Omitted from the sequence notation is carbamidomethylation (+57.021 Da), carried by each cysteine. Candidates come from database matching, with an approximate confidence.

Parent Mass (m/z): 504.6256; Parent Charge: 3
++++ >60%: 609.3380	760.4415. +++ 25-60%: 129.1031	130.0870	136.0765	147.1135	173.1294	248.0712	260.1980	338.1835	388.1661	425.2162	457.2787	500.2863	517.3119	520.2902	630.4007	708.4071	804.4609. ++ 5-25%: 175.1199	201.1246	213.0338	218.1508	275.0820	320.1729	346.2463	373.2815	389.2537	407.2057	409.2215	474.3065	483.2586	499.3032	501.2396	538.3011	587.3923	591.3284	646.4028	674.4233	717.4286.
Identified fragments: 129.1031 (y1-H2O), 130.0870 (y1-NH3), 147.1135 (y1), 173.1294 (a2), 201.1246 (b2), 218.1508 (y2), 320.1729 (b3-H2O), 338.1835 (b3), 389.2537 (y3), 407.2057 (b4-H2O), 409.2215 (int(HSIA)), 425.2162 (b4), 499.3032 (y4-H2O), 500.2863 (y4-NH3), 517.3119 (y4), 520.2902 (b5-H2O), 538.3011 (b5), 591.3284 (b6-H2O), 609.3380 (b6), 630.4007 (y5), 708.4071 (b7), 717.4286 (y6), 804.4609 (y7)
Proposed sequence: SLHSIAVSSIQK(carb)AK (highly likely, 90%)
Modifications: carbamylation on K12
Chemical formula: C65H114N20O21
Cleavages seen: 12 of 13
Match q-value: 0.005
Protein's organism: Homo sapiens
Residues whose order the peaks leave open: S1-L2

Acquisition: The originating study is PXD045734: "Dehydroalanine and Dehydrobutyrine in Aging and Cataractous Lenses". Sample organism: Homo sapiens. Sample details: material: lens fiber cells; extract: urea-insoluble fraction; lens region: inner nucleus. enzyme=trypsin. Mass spectrometer Q Exactive, fragmentation HCD.